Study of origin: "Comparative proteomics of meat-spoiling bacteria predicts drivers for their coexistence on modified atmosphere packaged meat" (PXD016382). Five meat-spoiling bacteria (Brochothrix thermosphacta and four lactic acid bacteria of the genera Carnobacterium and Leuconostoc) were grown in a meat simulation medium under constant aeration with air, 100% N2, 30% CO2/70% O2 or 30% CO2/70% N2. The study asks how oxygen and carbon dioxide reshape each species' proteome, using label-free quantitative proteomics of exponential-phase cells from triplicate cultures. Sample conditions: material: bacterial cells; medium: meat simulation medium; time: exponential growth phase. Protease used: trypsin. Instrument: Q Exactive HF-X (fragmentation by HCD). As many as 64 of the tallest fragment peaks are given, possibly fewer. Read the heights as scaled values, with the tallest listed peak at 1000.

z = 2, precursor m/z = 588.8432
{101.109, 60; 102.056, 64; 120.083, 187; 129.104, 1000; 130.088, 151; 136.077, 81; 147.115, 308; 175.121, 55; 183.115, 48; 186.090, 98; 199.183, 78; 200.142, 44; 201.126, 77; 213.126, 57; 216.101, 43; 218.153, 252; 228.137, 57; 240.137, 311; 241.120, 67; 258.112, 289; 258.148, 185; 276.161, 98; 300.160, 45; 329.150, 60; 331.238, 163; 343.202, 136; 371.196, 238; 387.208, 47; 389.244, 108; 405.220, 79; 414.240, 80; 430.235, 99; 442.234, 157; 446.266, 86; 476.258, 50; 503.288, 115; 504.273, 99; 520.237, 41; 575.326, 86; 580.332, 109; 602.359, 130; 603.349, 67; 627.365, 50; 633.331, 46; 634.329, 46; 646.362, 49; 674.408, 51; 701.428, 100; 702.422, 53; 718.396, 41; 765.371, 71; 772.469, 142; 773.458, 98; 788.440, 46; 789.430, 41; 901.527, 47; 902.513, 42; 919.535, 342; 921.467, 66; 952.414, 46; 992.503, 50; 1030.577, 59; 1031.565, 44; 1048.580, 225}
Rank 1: KEFAVVNLEK
Chance of being right: 0.99
Mods: none
Chemical formula: C54H89N13O16
Precursor mass error: +14.3 ppm
Matched intensity: 58%
Source protein: Large ribosomal subunit protein uL15 (rplO, A0AB35G061)
Organism: Leuconostoc gelidum
Neutral mass: 1175.672 Da
Order taken from the database: none
Fragment matches:
{101.109, 60 (a(1)); 102.056, 64 (imm(E)); 120.083, 187 (imm(F)); 129.104, 1000 (y(1)-H2O); 130.088, 151 (y(1)-NH3); 136.077, 81 (?); 147.115, 308 (y(1)); 175.121, 55 (?); 183.115, 48 (?); 186.090, 98 (?); 199.183, 78 (?); 200.142, 44 (int(NL-CO)); 201.126, 77 (?); 213.126, 57 (?); 216.101, 43 (?); 218.153, 252 (?); 228.137, 57 (int(NL)); 240.137, 311 (b(2)-H2O); 241.120, 67 (b(2)-NH3); 258.112, 289 (?); 258.148, 185 (b(2)); 276.161, 98 (y(2)); 300.160, 45 (?); 329.150, 60 (?); 331.238, 163 (?); 343.202, 136 (?); 371.196, 238 (?); 387.208, 47 (b(3)-H2O); 389.244, 108 (y(3)); 405.220, 79 (b(3)); 414.240, 80 (?); 430.235, 99 (?); 442.234, 157 (?); 446.266, 86 (?); 476.258, 50 (b(4)); 503.288, 115 (y(4)); 504.273, 99 (?); 520.237, 41 (?); 575.326, 86 (b(5)); 580.332, 109 (parent-NH3 2+); 602.359, 130 (y(5)); 603.349, 67 (?); 627.365, 50 (?); 633.331, 46 (?); 634.329, 46 (?); 646.362, 49 (?); 674.408, 51 (?); 701.428, 100 (y(6)); 702.422, 53 (?); 718.396, 41 (?); 765.371, 71 (?); 772.469, 142 (y(7)); 773.458, 98 (?); 788.440, 46 (b(7)); 789.430, 41 (?); 901.527, 47 (b(8)); 902.513, 42 (y(8)-NH3); 919.535, 342 (y(8)); 921.467, 66 (?); 952.414, 46 (?); 992.503, 50 (?); 1030.577, 59 (b(9)); 1031.565, 44 (?); 1048.580, 225 (y(9))}